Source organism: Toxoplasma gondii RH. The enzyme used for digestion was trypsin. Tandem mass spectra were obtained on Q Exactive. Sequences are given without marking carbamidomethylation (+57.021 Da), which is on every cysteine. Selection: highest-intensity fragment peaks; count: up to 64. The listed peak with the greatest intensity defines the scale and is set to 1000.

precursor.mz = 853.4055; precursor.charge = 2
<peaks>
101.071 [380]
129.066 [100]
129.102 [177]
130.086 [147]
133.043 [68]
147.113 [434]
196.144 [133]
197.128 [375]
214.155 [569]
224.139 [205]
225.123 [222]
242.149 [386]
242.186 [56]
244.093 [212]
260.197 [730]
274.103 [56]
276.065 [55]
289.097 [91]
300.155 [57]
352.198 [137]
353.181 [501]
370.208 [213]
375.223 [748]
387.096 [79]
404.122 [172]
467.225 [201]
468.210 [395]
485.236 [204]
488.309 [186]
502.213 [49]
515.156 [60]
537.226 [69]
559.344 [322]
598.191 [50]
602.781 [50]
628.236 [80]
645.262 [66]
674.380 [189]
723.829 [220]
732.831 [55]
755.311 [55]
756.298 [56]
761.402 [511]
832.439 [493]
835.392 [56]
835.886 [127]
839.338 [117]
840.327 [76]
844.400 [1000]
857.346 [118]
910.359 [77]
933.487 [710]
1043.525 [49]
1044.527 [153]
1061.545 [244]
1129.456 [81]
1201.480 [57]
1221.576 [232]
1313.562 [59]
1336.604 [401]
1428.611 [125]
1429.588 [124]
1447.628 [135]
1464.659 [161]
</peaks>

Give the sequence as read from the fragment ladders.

The precursor appears at m/z 853.4055 with charge 2+; its neutral mass is 1704.796 Da.

y series, read from the C-terminus, starting from water plus a proton (19.018):
y1 147.113: +128.095 = K
y2 260.197: +113.084 = L/I
y3 375.223: +115.026 = D
y4 488.309: +113.086 = L/I
y5 559.344: +71.035 = A
y7 761.402: +202.058 = a gap, perhaps A + M, or D + S
y8 832.439: +71.037 = A
y9 933.487: +101.048 = T
y10 1061.545: +128.058 = Q
y11 1221.576: +160.031 = C(+57.02)
y12 1336.604: +115.028 = D
y13 1464.659: +128.055 = Q
Between the last y ion and the whole peptide (MH+): 241.14 = a gap, perhaps L/I + Q

b-ion series, N-terminus onward, starting at 1.007 (a proton):
b2 242.149: +241.142 = a gap, perhaps L/I + Q
b3 370.208: +128.059 = Q
b4 485.236: +115.028 = D
b5 645.262: +160.026 = C(+57.02)

These steps get as far as [241.142 Da]QDCQTA[202.058 Da]ALDLK, leaving the gaps open. L stands for leucine or isoleucine, which have the same mass.

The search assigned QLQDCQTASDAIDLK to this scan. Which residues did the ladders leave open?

241.142 Da is QL, whose residues add up to 241.143.
202.058 Da is SD, whose residues add up to 202.059.
Total: 1704.799 Da calculated, 1704.796 Da from the precursor.

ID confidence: confident
Fragment ions: {"101.071": "a1", "129.102": "y1-H2O", "130.086": "y1-NH3", "133.043": "Imm-C(cam)", "147.113": "y1", "214.155": "a2", "224.139": "b2-H2O", "225.123": "b2-NH3", "242.149": "b2", "242.186": "y2-H2O", "244.093": "internal-QD", "260.197": "y2", "274.103": "internal-ASD", "276.065": "internal-DC", "289.097": "internal-CQ", "300.155": "internal-DAI", "352.198": "b3-H2O", "353.181": "b3-NH3", "370.208": "b3", "375.223": "y3", "404.122": "internal-QDC", "467.225": "b4-H2O", "468.210": "b4-NH3", "485.236": "b4", "488.309": "y4", "559.344": "y5", "602.781": "y11-NH3++", "628.236": "b5-NH3", "645.262": "b5", "723.829": "y13-H2O++", "732.831": "y13++", "755.311": "b6-H2O", "756.298": "b6-NH3", "761.402": "y7", "832.439": "y8", "844.400": "parent-H2O++", "857.346": "b7-NH3", "933.487": "y9", "1044.527": "y10-NH3", "1061.545": "y10", "1129.456": "b10-H2O", "1201.480": "b11-NH3", "1221.576": "y11", "1336.604": "y12", "1428.611": "b13-H2O", "1429.588": "b13-NH3", "1447.628": "y13-NH3", "1464.659": "y13"}